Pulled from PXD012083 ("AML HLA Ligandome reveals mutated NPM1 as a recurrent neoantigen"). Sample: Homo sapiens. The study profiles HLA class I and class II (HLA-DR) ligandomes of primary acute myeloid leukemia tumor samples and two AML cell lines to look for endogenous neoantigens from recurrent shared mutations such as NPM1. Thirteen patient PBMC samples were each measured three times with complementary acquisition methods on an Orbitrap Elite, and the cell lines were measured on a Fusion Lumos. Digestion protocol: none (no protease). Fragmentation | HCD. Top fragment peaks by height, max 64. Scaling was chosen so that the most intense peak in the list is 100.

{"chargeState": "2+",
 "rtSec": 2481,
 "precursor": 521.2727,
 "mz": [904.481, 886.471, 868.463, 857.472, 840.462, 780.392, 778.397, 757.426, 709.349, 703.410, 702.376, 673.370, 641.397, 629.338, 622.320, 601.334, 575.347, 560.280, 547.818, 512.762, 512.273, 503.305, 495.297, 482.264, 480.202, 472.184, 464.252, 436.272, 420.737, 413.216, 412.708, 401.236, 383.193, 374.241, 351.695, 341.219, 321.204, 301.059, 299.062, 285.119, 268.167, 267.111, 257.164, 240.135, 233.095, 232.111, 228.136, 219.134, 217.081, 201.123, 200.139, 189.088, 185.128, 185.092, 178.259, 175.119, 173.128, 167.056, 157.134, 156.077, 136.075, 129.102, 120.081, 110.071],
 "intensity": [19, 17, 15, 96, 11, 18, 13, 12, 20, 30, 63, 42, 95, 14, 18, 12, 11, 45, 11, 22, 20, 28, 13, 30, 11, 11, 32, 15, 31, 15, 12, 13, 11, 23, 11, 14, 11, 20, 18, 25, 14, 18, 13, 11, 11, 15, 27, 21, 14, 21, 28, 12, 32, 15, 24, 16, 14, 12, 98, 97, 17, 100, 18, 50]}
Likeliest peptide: [-17.0265]-QEKLFKEH
Conf.: very strong, 99%
Mods: cyclisation to pyroglutamate on the N-terminus | Elemental formula: C48H72N12O14 | Monoisotopic mass: 1040.5291 Da | Precursor error: +1.7 ppm | Bonds covered: 6 of 7 | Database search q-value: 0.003 | Source protein: Histone-lysine N-methyltransferase KMT5B (KMT5B, Q4FZB7) | Species: Homo sapiens | Neutral mass: 1040.531 Da | Order not fixed by the main ion series: Q1-E2
Fragment matches: 156.077 (y1); 285.119 (y2); 413.216 (y3); 560.280 (y4); 673.370 (y5); 401.236 (y6^2); 482.264 (b4); 629.338 (b5); 757.426 (b6); 886.471 (b7); 267.111 (y2-18); 464.252 (b4-18); 868.463 (b7-18); 601.334 (a5); 512.273 (p-18^2); 512.762 (p-17^2); 110.071 (Imm-H); 120.081 (Imm-F)